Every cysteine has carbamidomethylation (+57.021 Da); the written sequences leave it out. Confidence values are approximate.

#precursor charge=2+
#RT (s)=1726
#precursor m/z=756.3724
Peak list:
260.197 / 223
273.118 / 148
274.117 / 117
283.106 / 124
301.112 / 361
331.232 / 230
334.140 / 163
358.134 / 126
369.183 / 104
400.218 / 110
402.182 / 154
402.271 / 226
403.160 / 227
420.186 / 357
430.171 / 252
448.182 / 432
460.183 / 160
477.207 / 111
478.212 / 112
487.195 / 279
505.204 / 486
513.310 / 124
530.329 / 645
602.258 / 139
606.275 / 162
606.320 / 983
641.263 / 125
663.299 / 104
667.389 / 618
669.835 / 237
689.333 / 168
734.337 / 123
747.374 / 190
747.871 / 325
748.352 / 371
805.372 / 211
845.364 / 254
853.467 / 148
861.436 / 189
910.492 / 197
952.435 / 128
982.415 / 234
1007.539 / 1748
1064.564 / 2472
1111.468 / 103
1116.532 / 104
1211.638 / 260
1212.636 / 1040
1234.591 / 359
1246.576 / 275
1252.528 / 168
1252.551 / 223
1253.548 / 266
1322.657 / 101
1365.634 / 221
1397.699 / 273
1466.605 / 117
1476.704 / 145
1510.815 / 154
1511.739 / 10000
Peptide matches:
  GGGEFGPGWHQAALK | high, 99%
Modified residues: none | Elemental formula: C69H98N20O19 | Theoretical neutral mass: 1510.7317 Da | Error: -1.0 ppm | Share of listed intensity explained: 82% | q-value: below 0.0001 | Protein: Prolyl endopeptidase family (CCNA_03801, A0A0H3CCK4) | Residues: 563-577 | Neutral mass: 1510.730 Da | Residues whose order the peaks leave open: G3-E4
Labelled peaks: 260.197 -> y2; 273.118 -> a4; 283.106 -> b4-H2O; 301.112 -> b4; 331.232 -> y3; 334.140 -> internal GEF; 402.271 -> y4; 420.186 -> a5; 430.171 -> b5-H2O; 448.182 -> b5; 477.207 -> a6; 487.195 -> b6-H2O; 505.204 -> b6; 513.310 -> y5-NH3; 530.329 -> y5; 602.258 -> b7; 606.275 -> internal PGWHQ; 606.320 -> y11++; 641.263 -> b8-H2O; 667.389 -> y6; 747.374 -> precursor-H2O++; 747.871 -> precursor-H2O++ isotope; 845.364 -> b9; 853.467 -> y7; 910.492 -> y8; 982.415 -> b10; 1007.539 -> y9; 1064.564 -> y10; 1211.638 -> y11; 1252.551 -> b13; 1253.548 -> b13 isotope; 1322.657 -> y12-H2O; 1365.634 -> b14; 1397.699 -> y13; 1511.739 -> precursor

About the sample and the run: This one is from Caulobacter vibrioides NA1000. Sample details: strain: NA1000; material: whole cells. The proteins had been digested by trypsin. MS used: timsTOF Pro.